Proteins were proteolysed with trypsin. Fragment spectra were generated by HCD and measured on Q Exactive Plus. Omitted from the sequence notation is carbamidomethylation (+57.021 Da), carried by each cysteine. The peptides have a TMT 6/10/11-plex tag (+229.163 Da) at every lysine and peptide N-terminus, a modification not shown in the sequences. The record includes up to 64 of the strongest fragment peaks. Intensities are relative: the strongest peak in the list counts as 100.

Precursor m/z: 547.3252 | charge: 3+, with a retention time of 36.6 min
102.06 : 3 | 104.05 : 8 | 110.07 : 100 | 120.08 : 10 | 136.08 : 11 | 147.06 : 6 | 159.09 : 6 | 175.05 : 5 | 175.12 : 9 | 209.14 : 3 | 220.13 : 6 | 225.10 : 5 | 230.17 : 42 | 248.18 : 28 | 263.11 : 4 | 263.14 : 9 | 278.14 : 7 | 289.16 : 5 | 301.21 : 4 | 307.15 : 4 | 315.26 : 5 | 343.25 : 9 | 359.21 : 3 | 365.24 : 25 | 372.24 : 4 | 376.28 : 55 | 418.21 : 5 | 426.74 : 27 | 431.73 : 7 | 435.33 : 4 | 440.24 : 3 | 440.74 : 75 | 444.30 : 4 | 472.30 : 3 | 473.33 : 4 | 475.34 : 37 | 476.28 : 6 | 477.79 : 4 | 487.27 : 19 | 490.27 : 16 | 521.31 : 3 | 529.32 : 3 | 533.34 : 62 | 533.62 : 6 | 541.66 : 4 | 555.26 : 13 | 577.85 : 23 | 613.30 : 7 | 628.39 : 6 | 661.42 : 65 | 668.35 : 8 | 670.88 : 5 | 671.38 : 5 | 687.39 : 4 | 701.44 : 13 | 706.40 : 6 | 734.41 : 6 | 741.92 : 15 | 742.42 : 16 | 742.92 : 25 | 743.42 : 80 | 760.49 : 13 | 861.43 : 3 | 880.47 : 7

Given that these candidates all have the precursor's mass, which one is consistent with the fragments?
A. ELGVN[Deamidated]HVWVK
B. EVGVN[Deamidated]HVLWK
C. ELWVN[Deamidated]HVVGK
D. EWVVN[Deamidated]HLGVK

The answer is A. Match counts for b and y ions: 12 for A, 2 for B, 3 for C and 4 for D.

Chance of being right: 99%
Ion assignments:
376.28: y1
475.34: y2
661.42: y3
760.49: y4
359.21: b1
472.30: b2
529.32: b3
628.39: b4
743.42: b5
880.47: b6
440.74: b6++
490.27: b7++
431.73: b6-H2O++
444.30: a2
102.06: imm E
110.07: imm H
159.09: imm W
230.17: cleaved tag